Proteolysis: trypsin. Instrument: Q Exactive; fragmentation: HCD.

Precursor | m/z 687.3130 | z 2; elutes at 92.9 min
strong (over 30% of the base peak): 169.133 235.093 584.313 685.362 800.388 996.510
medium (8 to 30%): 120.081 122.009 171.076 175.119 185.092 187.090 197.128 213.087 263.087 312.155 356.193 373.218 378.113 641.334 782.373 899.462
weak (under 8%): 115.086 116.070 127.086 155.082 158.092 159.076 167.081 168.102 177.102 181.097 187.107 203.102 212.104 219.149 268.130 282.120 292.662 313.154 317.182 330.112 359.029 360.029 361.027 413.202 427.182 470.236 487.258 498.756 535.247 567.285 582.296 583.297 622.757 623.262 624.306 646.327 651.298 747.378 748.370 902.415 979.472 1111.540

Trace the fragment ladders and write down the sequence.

Precursor (2+) at m/z 687.3130: neutral mass 1372.611 Da.

Starting from water plus a proton (19.018), the y series reads from the C-terminus:
y1 175.119: +156.101 = R
y3 373.218: +198.099 = a mass that would fit P + T
y4 487.258: +114.040 = N
y5 584.313: +97.055 = P
y6 685.362: +101.049 = T
y7 800.388: +115.026 = D
y8 899.462: +99.074 = V
y9 996.510: +97.048 = P
y10 1111.540: +115.030 = D
MH+ - last y ion: 262.08 = a mass that would fit C(+45.99) + L/I, or D + F, or D + M(+15.99), or M + M

b ladder as read from the N-terminus, with a proton (1.007) as the base:
b2 263.087: +262.080 = a mass that would fit C(+45.99) + L/I, or D + F, or D + M(+15.99), or M + M
b3 378.113: +115.026 = D

Putting the steps together: <gap 262.080>DPVDTPN<gap 198.099>R. This is not a full sequence.

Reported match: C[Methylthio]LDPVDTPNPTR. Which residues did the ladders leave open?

262.080 = C[Methylthio]L (calculated 262.081)
198.099 = PT (calculated 198.100)
Total: 1372.612 Da calculated, 1372.611 Da from the precursor.

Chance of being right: 99%
Peak annotations: 122.009 is a1; 158.092 is y1-NH3; 169.133 is int PV-CO; 175.119 is y1; 185.092 is int DP-CO; 197.128 is int PV; 212.104 is int PN; 213.087 is int DP; 235.093 is a2; 263.087 is b2; 312.155 is int DPV; 356.193 is y3-NH3; 373.218 is y3; 378.113 is b3; 413.202 is int PVDT; 427.182 is int DPVD; 470.236 is y4-NH3; 487.258 is y4; 498.756 is y9^2; 567.285 is y5-NH3; 584.313 is y5; 685.362 is y6; 782.373 is y7-H2O; 800.388 is y7; 899.462 is y8; 979.472 is y9-NH3; 996.510 is y9; 1111.540 is y10